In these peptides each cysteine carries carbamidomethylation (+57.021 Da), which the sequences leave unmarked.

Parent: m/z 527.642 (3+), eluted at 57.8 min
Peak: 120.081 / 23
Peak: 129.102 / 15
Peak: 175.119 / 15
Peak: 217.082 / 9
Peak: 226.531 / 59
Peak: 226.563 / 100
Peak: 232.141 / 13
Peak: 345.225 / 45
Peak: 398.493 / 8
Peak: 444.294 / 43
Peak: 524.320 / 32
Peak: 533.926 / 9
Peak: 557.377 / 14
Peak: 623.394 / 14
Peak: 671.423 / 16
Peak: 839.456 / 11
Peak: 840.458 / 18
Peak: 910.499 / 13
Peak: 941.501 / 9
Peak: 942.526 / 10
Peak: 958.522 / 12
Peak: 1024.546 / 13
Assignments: {"175.119": "y1", "232.141": "y2", "345.225": "y3", "444.294": "y4", "557.377": "y5", "671.423": "y6", "958.522": "y9", "524.320": "b6", "623.394": "b7", "839.456": "b9", "910.499": "b10", "1024.546": "b11", "840.458": "y8-NH3", "941.501": "y9-NH3", "217.082": "internal TD"}
Proposed peptide: KGGPLAVTDANLVLGR - 99%
Formula: C69H121N21O21
Calculated monoisotopic mass: 1579.9046 Da
Share of listed intensity explained: 55%
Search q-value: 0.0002
Measured neutral mass: 1579.904 Da
Order not fixed by the main ion series: K1-A6, T8-D9

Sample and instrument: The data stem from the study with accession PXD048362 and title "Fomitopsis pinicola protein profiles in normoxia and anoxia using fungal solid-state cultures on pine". The biological material was derived from Fomitopsis pinicola. The proteins had been digested by trypsin. Data were collected on Orbitrap Exploris 480.